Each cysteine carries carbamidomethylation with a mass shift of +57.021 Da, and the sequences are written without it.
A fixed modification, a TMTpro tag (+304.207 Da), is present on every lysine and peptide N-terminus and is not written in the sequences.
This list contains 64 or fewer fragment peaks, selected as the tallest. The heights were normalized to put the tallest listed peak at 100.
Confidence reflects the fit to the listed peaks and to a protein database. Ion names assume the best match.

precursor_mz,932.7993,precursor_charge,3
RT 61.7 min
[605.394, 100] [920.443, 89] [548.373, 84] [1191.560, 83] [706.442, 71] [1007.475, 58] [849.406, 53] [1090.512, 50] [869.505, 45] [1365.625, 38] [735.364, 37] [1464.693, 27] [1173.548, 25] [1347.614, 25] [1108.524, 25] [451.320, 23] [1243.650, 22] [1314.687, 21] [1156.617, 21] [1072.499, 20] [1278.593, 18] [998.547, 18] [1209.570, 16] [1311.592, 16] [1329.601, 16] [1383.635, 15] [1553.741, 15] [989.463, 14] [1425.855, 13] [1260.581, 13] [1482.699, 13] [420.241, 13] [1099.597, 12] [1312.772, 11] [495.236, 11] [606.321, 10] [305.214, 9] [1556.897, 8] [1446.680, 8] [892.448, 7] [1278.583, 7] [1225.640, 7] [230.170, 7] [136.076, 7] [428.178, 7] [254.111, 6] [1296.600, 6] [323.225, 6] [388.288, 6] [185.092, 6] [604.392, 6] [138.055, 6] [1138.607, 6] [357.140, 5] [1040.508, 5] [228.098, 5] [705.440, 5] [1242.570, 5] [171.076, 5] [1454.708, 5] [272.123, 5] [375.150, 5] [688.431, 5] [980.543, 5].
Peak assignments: 451.320 [y1]; 548.373 [y2]; 605.394 [y3]; 706.442 [y4]; 869.505 [y5]; 998.547 [y6]; 1099.597 [y7]; 1156.617 [y8]; 1243.650 [y9]; 1314.687 [y10]; 420.241 [b1]; 606.321 [b2]; 735.364 [b3]; 849.406 [b4]; 920.443 [b5]; 1007.475 [b6]; 1108.524 [b7]; 1209.570 [b8]; 1296.600 [b9]; 1383.635 [b10]; 1482.699 [b11]; 1553.741 [b12]; 688.431 [y4-H2O]; 980.543 [y6-H2O]; 1138.607 [y8-H2O]; 1225.640 [y9-H2O]; 989.463 [b6-H2O]; 1090.512 [b7-H2O]; 1191.560 [b8-H2O]; 1278.593 [b9-H2O]; 1365.625 [b10-H2O]; 1464.693 [b11-H2O]; 892.448 [a5]; 1454.708 [a11]; 375.150 [int SGTE]; 136.076 [Y immonium]; 305.214 [tag ion]
Peptide call: DWENASTTSSVASGTEYTGPK [0.99]
Formula: C108[13C]14H188N26[15N]4O44; Theoretical neutral mass: 2795.3747 Da; Bond coverage: 20 of 20

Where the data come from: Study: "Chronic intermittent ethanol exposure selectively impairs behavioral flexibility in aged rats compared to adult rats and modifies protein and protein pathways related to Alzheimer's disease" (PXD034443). The sample was taken from Rattus norvegicus. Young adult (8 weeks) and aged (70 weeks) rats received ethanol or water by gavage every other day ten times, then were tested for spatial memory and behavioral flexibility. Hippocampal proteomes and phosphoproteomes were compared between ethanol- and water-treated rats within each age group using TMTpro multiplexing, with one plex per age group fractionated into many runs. Recorded for this sample: material: hippocampus; time: young adult (8 weeks old at start); tmt mix: ethanol gavage and water gavage rats; fraction: 18. The digestion used trypsin. Instrument of acquisition: Q Exactive HF.